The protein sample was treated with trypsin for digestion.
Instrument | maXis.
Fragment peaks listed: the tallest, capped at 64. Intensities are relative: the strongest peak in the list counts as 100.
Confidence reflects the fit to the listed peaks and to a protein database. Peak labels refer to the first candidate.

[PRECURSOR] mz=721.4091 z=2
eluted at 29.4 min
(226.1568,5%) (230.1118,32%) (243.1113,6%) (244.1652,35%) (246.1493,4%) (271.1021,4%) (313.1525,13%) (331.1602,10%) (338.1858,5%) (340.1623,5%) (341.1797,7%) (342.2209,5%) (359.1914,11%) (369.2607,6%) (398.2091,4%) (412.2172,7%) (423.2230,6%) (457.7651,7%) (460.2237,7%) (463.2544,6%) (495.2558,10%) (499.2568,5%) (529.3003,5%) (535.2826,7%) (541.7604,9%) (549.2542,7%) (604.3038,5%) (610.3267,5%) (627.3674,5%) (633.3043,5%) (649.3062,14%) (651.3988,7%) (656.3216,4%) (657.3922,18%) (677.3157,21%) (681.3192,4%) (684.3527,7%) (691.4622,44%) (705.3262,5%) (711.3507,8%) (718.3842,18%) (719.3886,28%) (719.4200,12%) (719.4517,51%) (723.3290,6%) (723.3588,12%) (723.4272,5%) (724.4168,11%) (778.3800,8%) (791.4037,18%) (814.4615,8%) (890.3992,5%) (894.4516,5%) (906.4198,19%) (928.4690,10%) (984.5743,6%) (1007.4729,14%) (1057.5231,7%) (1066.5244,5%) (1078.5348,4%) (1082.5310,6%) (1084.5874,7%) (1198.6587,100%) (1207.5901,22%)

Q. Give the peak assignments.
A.
226.1568 y_2-H2O+
244.1652 y_2+
341.1797 y_3-H2O+
359.1914 y_3+
369.2607 b_3+
529.3003 y_5+
651.3988 b_6+
814.4615 b_7+
984.5743 b_9+
1198.6587 b_11+

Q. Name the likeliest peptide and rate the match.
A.
  RIVPGQYVAVDPK, almost certain

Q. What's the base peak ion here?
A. That peak, m/z 1198.6587, is b_11+: the first 11 residues (RIVPGQYVAVD), charge 1+.

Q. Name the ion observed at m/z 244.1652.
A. You are looking at y_2+ at m/z 244.1652, which corresponds to the last 2 residues (PK), charge 1+.